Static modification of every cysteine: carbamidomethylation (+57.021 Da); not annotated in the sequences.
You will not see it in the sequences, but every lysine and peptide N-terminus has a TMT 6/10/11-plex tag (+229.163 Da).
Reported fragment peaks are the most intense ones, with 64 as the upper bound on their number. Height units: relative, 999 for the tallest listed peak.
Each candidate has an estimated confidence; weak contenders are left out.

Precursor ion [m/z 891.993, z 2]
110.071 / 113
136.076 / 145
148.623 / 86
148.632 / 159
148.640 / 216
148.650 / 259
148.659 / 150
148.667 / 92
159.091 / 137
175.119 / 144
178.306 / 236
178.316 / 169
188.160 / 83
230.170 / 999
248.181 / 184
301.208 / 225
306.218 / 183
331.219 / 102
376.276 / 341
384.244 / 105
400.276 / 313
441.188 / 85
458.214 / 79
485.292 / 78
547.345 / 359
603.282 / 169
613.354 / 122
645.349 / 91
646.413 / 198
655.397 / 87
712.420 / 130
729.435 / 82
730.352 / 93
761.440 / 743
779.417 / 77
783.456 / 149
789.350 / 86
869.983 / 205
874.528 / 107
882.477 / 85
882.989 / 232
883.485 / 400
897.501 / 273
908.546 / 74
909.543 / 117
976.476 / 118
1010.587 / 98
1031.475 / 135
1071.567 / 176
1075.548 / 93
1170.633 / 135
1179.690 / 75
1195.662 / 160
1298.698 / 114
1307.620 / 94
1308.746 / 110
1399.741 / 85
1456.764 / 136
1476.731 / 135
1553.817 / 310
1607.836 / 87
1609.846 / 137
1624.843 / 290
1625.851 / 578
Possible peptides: {"PGTQVANLQGIWNR": "99%"}
Formula: C76[13C]4H128N23[15N]O22; Backbone bonds with an ion: 12 of 13; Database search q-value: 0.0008; Measured neutral mass: 1781.971 Da
Assigned peaks:
  159.091 immonium W
  175.119 y1
  230.170 intact tag
  384.244 b2
  458.214 y3-NH3
  485.292 b3
  613.354 b4
  645.349 y5
  712.420 b5
  783.456 b6
  882.989 p-H2O^2+
  883.485 p-NH3^2+
  897.501 b7
  1010.587 b8
  1071.567 y9
  1170.633 y10
  1195.662 b10
  1298.698 y11
  1308.746 b11
  1399.741 y12
  1456.764 y13

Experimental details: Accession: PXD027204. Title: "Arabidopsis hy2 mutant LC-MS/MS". Sample origin: Arabidopsis thaliana. Sample details: strain: Col-4; material: seedlings; genotype: wild type; medium: half-strength Murashige and Skoog, 1% sucrose, agar; fraction: 5. Digestion was done with trypsin. Note that the data were acquired on Orbitrap Fusion Lumos with HCD fragmentation.